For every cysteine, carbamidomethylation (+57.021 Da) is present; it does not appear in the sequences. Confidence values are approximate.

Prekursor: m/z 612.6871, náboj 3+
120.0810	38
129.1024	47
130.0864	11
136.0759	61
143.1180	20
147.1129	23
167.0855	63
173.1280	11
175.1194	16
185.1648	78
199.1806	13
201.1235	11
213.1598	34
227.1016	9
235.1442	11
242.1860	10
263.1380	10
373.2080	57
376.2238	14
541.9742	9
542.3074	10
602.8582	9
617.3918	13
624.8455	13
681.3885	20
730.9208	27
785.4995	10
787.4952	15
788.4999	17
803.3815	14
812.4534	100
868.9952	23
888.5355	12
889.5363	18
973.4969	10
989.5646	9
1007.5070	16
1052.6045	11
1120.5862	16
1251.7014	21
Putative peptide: VLYVLKLYDKIDPEK [near certain]
Molecular formula: C88H142N18O24 | Calculated mass: 1835.0444 Da | Precursor error: -2.7 ppm | Share of listed intensity explained: 64% | Bond coverage: 9 of 14 | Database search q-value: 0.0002 | Protein: Acyl carrier protein, mitochondrial (NDUFAB1, O14561) | Location: 83-97 | Measured neutral mass: 1835.039 Da
What each peak is:
120.0810	38 [?]
129.1024	47 [y1-H2O]
130.0864	11 [y1-NH3]
136.0759	61 [imm(Y)]
143.1180	20 [?]
147.1129	23 [y1]
167.0855	63 [?]
173.1280	11 [?]
175.1194	16 [?]
185.1648	78 [a2]
199.1806	13 [?]
201.1235	11 [?]
213.1598	34 [b2]
227.1016	9 [int PE]
235.1442	11 [int YV-CO]
242.1860	10 [int LK]
263.1380	10 [int YV]
373.2080	57 [y3]
376.2238	14 [b3]
541.9742	9 [y13^3]
542.3074	10 [y13^3 isotope]
602.8582	9 [?]
617.3918	13 [?]
624.8455	13 [y10^2]
681.3885	20 [y11^2]
730.9208	27 [y12^2]
785.4995	10 [?]
787.4952	15 [?]
788.4999	17 [?]
803.3815	14 [?]
812.4534	100 [y13^2]
868.9952	23 [y14^2]
888.5355	12 [?]
889.5363	18 [?]
973.4969	10 [?]
989.5646	9 [?]
1007.5070	16 [y8]
1052.6045	11 [?]
1120.5862	16 [y9]
1251.7014	21 [?]

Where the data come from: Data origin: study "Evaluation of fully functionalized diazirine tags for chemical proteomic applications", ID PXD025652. Source species: Homo sapiens. The proteins were cleaved with trypsin. Acquisition details: instrument Orbitrap Fusion Lumos, fragmentation HCD.